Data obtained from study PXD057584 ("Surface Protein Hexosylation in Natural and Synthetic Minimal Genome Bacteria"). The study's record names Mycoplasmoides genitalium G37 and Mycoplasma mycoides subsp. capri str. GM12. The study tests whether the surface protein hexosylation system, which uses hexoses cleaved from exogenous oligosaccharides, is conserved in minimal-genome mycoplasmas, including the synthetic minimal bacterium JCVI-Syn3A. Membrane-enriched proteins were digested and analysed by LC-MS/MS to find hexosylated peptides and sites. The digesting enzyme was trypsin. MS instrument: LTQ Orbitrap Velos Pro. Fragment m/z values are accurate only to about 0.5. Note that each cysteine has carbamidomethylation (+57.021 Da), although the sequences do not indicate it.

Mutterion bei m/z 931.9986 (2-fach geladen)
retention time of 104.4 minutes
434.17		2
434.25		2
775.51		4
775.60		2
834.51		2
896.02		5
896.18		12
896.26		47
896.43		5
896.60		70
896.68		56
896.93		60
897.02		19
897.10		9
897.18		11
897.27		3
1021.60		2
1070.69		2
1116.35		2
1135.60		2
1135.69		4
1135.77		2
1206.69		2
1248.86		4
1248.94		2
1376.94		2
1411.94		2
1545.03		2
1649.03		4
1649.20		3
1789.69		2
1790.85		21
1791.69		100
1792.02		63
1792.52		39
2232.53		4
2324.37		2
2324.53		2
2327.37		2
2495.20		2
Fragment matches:
mz,ion
434.17,y4
775.51,y7 +DLL
1135.69,y10 +NVF
1248.86,y11 +L
1376.94,y12 +Q
1649.03,y15 +SAN
1070.69,b10-H2O
1411.94,b13-H2O
What it could be: {"TISANQLNVFDLLN[Deamidated]ATK": 0.75}
Neutral mass: 1861.983 Da